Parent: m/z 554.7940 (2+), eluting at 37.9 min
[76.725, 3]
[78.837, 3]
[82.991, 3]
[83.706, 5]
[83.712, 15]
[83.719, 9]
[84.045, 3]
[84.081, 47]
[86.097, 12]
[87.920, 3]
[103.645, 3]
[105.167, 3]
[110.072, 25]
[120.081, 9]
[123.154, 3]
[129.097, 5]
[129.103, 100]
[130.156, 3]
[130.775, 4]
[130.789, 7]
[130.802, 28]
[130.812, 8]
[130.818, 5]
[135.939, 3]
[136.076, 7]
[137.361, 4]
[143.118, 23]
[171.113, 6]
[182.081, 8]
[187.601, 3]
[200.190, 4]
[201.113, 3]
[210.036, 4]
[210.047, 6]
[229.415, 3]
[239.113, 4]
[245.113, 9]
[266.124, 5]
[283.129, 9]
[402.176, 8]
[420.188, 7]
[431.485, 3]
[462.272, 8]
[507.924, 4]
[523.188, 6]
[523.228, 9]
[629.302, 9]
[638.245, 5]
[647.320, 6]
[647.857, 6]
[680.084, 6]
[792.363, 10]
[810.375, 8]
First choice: GLKYVQHTY
Certainty: 0.99
PTMs: none
Calculated monoisotopic mass: 1107.5713 Da
Precursor error: +1.9 ppm
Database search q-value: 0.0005
From protein: Rho GDP-dissociation inhibitor 2 (ARHGDIB, P52566)
Taxon: Homo sapiens
Explained peaks: 84.081 (K-NH3 immonium) | 110.072 (H immonium) | 143.118 (a2) | 86.097 (L/I immonium) | 792.363 (y6-H2O) | 629.302 (y5-H2O) | 283.129 (y2) | 462.272 (b4) | 810.375 (y6) | 182.081 (y1) | 402.176 (y3-H2O) | 136.076 (Y immonium) | 420.188 (y3) | 647.320 (y5) | 171.113 (b2) | 84.045 (Q-NH3 immonium)

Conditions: The sample comes from Homo sapiens. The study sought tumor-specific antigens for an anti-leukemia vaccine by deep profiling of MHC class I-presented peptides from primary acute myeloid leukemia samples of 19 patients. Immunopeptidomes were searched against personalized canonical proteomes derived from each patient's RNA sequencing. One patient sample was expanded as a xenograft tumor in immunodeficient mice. The sample: material: leukemic blasts; clinical group: acute myeloid leukemia; extract: MHC class I peptides. Keep in mind that nobody digested this sample with a protease before measuring it. Spectra were acquired on Q Exactive HF.